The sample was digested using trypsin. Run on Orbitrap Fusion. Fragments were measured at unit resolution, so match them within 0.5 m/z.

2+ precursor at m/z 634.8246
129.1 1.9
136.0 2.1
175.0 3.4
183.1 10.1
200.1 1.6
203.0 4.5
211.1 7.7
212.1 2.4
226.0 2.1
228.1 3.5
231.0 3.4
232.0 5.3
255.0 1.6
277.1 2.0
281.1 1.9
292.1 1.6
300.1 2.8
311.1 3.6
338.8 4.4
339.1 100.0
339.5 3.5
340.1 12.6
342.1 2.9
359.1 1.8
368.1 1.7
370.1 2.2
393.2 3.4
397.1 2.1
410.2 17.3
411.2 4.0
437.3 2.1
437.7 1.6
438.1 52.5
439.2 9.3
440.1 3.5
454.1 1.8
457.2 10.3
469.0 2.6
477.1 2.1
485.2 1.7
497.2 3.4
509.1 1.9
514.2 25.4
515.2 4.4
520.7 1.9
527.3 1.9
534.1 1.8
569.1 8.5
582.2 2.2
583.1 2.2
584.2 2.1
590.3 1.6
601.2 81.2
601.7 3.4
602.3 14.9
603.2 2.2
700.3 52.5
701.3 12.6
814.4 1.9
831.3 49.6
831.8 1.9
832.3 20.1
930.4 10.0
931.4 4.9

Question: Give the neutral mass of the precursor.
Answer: Subtract 1.00728 from the m/z and multiply the result by 2: 1267.635 Da.

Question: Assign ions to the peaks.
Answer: 175.0 (y1 +R) | 232.0 (y2 +G) | 457.2 (y5 +PGA) | 514.2 (y6 +G) | 601.2 (y7 +S) | 700.3 (y8 +V) | 831.3 (y9 +M) | 930.4 (y10 +V) | 211.1 (b2 +[Gln->pyro-Glu]-QV) | 339.1 (b3 +Q) | 438.1 (b4 +V) | 569.1 (b5 +M) | 342.1 (y4-H2O) | 497.2 (y6-NH3) | 583.1 (y7-H2O) | 183.1 (a2) | 311.1 (a3) | 410.2 (a4) | 515.2 (y6 M+1) | 701.3 (y8 M+1) | 931.4 (y10 M+1)

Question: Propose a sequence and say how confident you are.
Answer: [Gln->pyro-Glu]-QVQVMVSGPGAGR
Chance of being right: 0.99

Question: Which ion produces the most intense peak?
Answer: It is b3 at m/z 339.1: the first 3 residues (QVQ), charge 1+.

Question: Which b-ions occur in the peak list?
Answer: b2, b3, b4 and b5.

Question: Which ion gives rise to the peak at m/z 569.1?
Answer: Identity of m/z 569.1: b5 - the first 5 residues (QVQVM), charge 1+.